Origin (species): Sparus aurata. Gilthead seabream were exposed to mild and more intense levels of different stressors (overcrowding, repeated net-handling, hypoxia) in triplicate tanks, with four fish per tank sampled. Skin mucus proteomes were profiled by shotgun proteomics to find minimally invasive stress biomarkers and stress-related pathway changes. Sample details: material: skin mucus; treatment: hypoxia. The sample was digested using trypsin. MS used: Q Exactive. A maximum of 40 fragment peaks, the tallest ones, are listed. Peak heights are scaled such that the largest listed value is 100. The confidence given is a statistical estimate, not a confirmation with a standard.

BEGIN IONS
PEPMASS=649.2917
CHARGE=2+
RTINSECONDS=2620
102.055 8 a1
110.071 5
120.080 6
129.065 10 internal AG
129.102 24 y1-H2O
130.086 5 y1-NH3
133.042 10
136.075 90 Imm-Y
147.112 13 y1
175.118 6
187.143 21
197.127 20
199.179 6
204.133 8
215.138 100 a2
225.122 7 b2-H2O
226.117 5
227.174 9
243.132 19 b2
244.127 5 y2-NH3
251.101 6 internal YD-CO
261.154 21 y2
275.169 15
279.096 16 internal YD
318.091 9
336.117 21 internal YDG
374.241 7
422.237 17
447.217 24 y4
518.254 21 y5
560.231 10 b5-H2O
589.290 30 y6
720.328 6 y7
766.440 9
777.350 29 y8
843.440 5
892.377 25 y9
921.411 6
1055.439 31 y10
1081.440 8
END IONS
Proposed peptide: EIYDGMAAGENK
Confidence in the match: secure
Not ruled out: nothing close
Mods: none; Molecular formula: C54H84N14O21S; Monoisotopic mass: 1296.5656 Da; Mass error: +2.5 ppm; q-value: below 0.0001; Protein's organism: Sparus aurata; Precursor neutral mass: 1296.569 Da; Residues whose order the peaks leave open: E1-I2, G9-E10